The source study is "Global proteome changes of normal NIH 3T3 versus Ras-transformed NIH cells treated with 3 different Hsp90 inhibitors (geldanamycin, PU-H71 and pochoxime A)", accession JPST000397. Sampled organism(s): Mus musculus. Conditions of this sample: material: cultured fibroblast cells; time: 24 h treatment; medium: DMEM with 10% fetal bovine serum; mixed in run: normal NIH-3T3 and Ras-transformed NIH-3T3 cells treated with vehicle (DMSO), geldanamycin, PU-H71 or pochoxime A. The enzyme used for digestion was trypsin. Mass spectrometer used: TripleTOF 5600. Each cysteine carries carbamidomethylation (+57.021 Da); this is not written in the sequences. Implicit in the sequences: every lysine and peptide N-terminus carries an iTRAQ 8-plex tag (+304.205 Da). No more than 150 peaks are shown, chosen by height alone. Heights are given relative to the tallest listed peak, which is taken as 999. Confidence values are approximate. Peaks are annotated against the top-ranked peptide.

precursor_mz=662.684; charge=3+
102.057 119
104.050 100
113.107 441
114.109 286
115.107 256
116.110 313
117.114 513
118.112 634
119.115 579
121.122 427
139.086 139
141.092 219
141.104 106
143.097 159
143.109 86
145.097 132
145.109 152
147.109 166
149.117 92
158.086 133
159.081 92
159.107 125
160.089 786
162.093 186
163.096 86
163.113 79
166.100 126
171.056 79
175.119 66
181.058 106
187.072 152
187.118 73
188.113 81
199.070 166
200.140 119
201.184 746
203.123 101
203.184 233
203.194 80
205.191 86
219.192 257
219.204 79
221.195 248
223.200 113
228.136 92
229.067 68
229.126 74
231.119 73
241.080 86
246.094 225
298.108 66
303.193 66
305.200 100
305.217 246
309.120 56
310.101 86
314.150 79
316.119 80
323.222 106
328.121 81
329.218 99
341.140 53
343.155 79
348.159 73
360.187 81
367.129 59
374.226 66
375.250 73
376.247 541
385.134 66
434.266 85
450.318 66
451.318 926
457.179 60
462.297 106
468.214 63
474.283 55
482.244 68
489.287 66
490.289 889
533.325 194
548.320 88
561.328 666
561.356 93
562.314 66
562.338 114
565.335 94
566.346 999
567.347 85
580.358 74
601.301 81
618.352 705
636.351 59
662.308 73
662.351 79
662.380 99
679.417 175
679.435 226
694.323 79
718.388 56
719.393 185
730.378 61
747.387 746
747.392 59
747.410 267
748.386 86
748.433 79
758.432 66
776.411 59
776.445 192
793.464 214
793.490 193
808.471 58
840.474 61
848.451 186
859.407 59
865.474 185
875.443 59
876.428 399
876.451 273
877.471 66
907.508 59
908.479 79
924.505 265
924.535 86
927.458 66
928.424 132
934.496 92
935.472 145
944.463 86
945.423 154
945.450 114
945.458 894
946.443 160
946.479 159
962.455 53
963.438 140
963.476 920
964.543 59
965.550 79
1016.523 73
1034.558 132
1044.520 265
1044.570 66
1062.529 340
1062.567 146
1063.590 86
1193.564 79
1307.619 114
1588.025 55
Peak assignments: y2 at 566.35, y1 at 451.32, b7 at 963.48, b7-H2O at 945.46, b2 at 490.29, b5 at 747.39, b4 at 618.35, b3 at 561.33, tag reporter at 118.11, tag reporter at 119.12, b1 at 376.25, tag reporter at 117.11, tag reporter at 113.11, tag reporter at 121.12, b6 at 876.43, b8 at 1062.53, tag reporter at 116.11, tag reporter at 114.11, y5 at 924.51, b8-H2O at 1044.52, tag reporter at 115.11, y3 at 679.44, y4 at 793.46, a3 at 533.33, y4-NH3 at 776.45, a5 at 719.39, b7-NH3 at 946.44, a7 at 935.47, b10 at 1307.62, a2 at 462.30, imm(M) at 104.05, b5+i at 748.39, y2+i at 567.35, b9 at 1193.56, b6-NH3 at 859.41
Potential peptides: {"ANAGEESVMNLDK": "99%"}
Modifications: only the fixed ones; Calculated monoisotopic mass: 1985.0349 Da; Share of listed intensity explained: 51%; Bond coverage: 12 of 12; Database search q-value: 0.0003; Taxon: Mus musculus; Precursor neutral mass: 1985.030 Da